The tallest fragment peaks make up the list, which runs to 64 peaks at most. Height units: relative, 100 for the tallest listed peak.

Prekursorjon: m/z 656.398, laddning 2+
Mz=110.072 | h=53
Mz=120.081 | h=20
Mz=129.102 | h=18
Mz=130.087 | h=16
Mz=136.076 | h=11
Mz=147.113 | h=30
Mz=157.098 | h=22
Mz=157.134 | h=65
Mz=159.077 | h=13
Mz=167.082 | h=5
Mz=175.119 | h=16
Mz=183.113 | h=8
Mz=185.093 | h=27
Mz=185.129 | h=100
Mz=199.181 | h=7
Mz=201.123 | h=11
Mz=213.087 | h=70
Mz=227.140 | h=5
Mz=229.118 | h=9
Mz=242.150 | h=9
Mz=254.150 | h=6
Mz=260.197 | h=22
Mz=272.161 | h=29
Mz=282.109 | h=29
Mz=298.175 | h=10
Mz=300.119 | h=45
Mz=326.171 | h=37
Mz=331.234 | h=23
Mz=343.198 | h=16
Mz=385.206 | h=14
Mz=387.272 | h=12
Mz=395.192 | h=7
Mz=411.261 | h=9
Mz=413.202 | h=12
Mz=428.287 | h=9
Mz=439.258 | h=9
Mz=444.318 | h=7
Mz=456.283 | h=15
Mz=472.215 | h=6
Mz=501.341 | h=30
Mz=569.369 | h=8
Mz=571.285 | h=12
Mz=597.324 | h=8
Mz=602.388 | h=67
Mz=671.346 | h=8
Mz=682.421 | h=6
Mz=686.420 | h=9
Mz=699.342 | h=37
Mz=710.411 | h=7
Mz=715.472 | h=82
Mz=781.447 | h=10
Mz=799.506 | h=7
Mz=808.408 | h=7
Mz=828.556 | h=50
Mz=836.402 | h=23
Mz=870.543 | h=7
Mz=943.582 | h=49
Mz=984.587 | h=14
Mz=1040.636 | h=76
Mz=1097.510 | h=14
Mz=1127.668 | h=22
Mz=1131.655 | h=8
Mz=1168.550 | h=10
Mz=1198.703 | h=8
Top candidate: LASPDILTGLALK [confident, 99%]
Elemental formula: C60H106N14O18
Calculated mass: 1310.7810 Da
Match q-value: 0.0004
Fragment assignments:
Mz=110.072 | h=53 | ann=?
Mz=120.081 | h=20 | ann=?
Mz=129.102 | h=18 | ann=y1-H2O
Mz=130.087 | h=16 | ann=y1-NH3
Mz=136.076 | h=11 | ann=?
Mz=147.113 | h=30 | ann=y1
Mz=157.098 | h=22 | ann=internal SP-CO
Mz=157.134 | h=65 | ann=a2
Mz=159.077 | h=13 | ann=internal AS
Mz=167.082 | h=5 | ann=internal SP-H2O
Mz=175.119 | h=16 | ann=?
Mz=183.113 | h=8 | ann=?
Mz=185.093 | h=27 | ann=internal SP
Mz=185.129 | h=100 | ann=b2
Mz=199.181 | h=7 | ann=?
Mz=201.123 | h=11 | ann=internal DI-CO
Mz=213.087 | h=70 | ann=internal PD
Mz=227.140 | h=5 | ann=?
Mz=229.118 | h=9 | ann=internal DI
Mz=242.150 | h=9 | ann=internal GLA
Mz=254.150 | h=6 | ann=b3-H2O
Mz=260.197 | h=22 | ann=y2
Mz=272.161 | h=29 | ann=b3
Mz=282.109 | h=29 | ann=internal SPD-H2O
Mz=298.175 | h=10 | ann=?
Mz=300.119 | h=45 | ann=internal SPD
Mz=326.171 | h=37 | ann=internal PDI
Mz=331.234 | h=23 | ann=y3
Mz=343.198 | h=16 | ann=internal TGLA
Mz=385.206 | h=14 | ann=?
Mz=387.272 | h=12 | ann=?
Mz=395.192 | h=7 | ann=?
Mz=411.261 | h=9 | ann=?
Mz=413.202 | h=12 | ann=internal SPDI
Mz=428.287 | h=9 | ann=?
Mz=439.258 | h=9 | ann=internal PDIL
Mz=444.318 | h=7 | ann=y4
Mz=456.283 | h=15 | ann=?
Mz=472.215 | h=6 | ann=?
Mz=501.341 | h=30 | ann=y5
Mz=569.369 | h=8 | ann=?
Mz=571.285 | h=12 | ann=?
Mz=597.324 | h=8 | ann=b6
Mz=602.388 | h=67 | ann=y6
Mz=671.346 | h=8 | ann=?
Mz=682.421 | h=6 | ann=?
Mz=686.420 | h=9 | ann=?
Mz=699.342 | h=37 | ann=?
Mz=710.411 | h=7 | ann=b7
Mz=715.472 | h=82 | ann=y7
Mz=781.447 | h=10 | ann=?
Mz=799.506 | h=7 | ann=?
Mz=808.408 | h=7 | ann=?
Mz=828.556 | h=50 | ann=y8
Mz=836.402 | h=23 | ann=?
Mz=870.543 | h=7 | ann=?
Mz=943.582 | h=49 | ann=y9
Mz=984.587 | h=14 | ann=?
Mz=1040.636 | h=76 | ann=y10
Mz=1097.510 | h=14 | ann=?
Mz=1127.668 | h=22 | ann=y11
Mz=1131.655 | h=8 | ann=?
Mz=1168.550 | h=10 | ann=?
Mz=1198.703 | h=8 | ann=y12

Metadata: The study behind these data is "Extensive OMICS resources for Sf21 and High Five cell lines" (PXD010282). Organisms in this study: Spodoptera frugiperda and Trichoplusia ni. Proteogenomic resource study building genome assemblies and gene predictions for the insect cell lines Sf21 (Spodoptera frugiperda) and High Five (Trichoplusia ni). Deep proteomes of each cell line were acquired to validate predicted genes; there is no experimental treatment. Recorded for this sample: strain: Sf21; material: cells; extract: tryptic peptides, high pH reversed-phase prefractionated; method: MaxQuant Andromeda peak list, HCD FTMS. The proteins underwent trypsin digestion. Fragments with a clear isotope pattern were recalculated as singly charged ions.